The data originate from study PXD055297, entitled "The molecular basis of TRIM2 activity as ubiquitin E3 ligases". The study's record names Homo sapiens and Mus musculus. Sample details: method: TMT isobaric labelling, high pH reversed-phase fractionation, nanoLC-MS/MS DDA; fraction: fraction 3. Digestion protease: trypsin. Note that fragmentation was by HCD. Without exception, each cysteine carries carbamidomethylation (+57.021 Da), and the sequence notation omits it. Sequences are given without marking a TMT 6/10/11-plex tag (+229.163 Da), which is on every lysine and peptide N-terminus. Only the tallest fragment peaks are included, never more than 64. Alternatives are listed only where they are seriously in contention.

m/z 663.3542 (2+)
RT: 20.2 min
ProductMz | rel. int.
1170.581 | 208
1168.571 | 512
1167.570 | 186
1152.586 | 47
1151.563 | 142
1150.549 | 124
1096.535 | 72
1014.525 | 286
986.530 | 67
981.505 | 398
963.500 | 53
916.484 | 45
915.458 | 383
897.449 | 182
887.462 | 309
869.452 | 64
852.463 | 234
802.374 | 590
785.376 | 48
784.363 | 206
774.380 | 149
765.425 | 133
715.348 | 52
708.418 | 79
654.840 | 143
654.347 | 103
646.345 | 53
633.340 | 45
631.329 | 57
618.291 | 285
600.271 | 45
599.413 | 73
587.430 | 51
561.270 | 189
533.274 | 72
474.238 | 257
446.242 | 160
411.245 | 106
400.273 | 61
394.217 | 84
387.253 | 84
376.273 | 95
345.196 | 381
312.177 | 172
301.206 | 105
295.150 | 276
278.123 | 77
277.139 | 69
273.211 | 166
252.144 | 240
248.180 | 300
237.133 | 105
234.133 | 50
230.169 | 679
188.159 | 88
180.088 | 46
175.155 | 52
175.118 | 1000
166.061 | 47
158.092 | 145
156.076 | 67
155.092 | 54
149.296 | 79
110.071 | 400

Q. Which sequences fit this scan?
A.
1) DESGPSIVHR [almost certain]

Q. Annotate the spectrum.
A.
y1: 175.118
y2: 312.177
y3: 411.245
y6: 708.418
y7: 765.425
y8: 852.463
y9: 981.505
b1: 345.196
b2: 474.238
b3: 561.270
b4: 618.291
b5: 715.348
b6: 802.374
b7: 915.458
b8: 1014.525
y1-NH3: 158.092
y2-NH3: 295.150
y3-NH3: 394.217
y9-H2O: 963.500
b6-H2O: 784.363
b7-H2O: 897.449
a2: 446.242
a3: 533.274
a6: 774.380
a7: 887.462
a8: 986.530
precursor-H2O 2+: 654.347
precursor-NH3 2+: 654.840
int. VH: 237.133
H immonium: 110.071
intact tag: 230.169